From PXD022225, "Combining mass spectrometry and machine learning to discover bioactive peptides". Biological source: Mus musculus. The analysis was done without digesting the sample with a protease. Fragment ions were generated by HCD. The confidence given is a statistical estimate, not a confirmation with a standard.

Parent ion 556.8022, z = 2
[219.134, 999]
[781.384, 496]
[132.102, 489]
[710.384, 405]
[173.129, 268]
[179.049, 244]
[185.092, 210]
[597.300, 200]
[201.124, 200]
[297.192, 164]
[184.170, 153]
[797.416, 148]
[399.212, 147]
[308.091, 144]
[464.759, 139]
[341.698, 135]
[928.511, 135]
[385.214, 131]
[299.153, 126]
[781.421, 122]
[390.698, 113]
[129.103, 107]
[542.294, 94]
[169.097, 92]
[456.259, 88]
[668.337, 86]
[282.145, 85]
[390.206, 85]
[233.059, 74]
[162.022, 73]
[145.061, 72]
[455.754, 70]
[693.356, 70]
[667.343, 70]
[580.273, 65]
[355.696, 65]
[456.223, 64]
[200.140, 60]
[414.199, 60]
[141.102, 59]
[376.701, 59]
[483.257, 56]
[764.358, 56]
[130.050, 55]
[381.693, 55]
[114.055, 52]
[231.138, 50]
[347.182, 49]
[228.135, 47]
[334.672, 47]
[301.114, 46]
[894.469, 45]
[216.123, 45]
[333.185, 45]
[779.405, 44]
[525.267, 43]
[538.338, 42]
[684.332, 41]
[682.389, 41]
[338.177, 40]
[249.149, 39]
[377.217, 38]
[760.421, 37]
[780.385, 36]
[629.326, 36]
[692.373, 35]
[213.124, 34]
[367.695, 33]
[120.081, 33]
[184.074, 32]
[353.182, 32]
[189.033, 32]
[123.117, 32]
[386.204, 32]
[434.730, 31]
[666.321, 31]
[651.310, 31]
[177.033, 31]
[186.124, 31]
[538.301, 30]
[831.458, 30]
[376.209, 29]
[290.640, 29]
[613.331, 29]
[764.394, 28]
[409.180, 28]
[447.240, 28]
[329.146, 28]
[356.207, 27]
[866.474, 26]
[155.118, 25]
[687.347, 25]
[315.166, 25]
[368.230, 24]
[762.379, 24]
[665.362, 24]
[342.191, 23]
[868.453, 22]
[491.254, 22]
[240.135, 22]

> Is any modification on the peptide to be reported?
Yes, the peptide has acetylation on the N-terminus.

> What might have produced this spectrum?
[Acetyl]-AAPAKGENLSL (confidence 99%)

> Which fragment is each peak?
132.102 y1 | 219.134 y2 | 760.421 y7 | 831.458 y8 | 928.511 y9 | 464.759 y9++ | 114.055 b1 | 185.092 b2 | 282.145 b3 | 353.182 b4 | 538.301 b6 | 667.343 b7 | 781.384 b8 | 894.469 b9 | 491.254 b10++ | 201.124 y2-H2O | 455.754 y9-H2O++ | 764.358 b8-NH3 | 866.474 a9 | 240.135 int. APA | 297.192 int. PAK | 301.114 int. GEN | 315.166 int. KGE | 368.230 int. APAK | 386.204 int. AKGE | 414.199 int. GENL | 483.257 int. PAKGE | 597.300 int. PAKGEN

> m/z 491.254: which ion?
The ion b10++ gives the peak at m/z 491.254; it corresponds to the first 10 residues (AAPAKGENLS), charge 2+.